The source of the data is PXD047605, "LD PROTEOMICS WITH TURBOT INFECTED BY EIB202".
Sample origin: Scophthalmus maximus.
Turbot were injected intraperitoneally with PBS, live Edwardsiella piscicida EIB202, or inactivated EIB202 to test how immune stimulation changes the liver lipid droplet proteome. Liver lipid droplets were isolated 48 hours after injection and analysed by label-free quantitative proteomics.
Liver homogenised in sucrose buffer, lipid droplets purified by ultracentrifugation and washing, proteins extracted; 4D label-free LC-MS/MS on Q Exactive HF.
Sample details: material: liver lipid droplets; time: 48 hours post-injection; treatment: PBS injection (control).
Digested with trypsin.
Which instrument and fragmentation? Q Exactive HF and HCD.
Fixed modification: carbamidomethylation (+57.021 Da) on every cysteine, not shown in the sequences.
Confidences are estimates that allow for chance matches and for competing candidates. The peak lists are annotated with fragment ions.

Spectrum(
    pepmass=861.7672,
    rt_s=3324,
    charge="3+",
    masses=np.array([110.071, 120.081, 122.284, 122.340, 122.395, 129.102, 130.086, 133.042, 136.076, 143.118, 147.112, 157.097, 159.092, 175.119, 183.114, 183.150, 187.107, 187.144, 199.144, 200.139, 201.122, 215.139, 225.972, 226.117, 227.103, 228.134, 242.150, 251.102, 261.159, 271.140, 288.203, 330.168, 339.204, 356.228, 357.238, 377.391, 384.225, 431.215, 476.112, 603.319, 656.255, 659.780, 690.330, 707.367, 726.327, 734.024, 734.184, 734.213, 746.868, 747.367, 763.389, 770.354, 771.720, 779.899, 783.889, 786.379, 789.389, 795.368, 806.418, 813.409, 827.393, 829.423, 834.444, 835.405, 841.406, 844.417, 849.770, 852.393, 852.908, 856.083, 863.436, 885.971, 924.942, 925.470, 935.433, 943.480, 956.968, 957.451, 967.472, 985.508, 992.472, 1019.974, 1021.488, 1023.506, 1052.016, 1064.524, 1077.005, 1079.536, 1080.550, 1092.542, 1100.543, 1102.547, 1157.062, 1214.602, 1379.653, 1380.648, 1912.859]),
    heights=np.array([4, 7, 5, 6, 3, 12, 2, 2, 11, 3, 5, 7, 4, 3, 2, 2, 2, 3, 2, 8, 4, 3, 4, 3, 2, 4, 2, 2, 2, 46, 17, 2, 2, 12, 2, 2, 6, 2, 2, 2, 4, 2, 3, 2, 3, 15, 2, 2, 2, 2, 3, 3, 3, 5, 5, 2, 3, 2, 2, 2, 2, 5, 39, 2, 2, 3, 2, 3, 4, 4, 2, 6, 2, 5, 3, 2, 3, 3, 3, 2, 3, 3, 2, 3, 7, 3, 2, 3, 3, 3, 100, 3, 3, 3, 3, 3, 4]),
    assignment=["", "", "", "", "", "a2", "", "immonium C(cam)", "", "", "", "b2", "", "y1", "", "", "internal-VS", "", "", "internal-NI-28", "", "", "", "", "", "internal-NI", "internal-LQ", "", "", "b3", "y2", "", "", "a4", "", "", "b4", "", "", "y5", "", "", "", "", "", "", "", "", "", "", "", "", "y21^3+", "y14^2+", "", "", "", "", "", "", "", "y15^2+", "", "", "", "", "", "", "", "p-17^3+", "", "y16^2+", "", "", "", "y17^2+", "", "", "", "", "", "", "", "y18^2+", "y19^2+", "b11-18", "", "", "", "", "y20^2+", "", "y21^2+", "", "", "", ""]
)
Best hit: GVNIPGCDLVGLQAVSERDEADLR
Assignment confidence: 99%
Modifications: only the fixed ones; Matched intensity: 50%; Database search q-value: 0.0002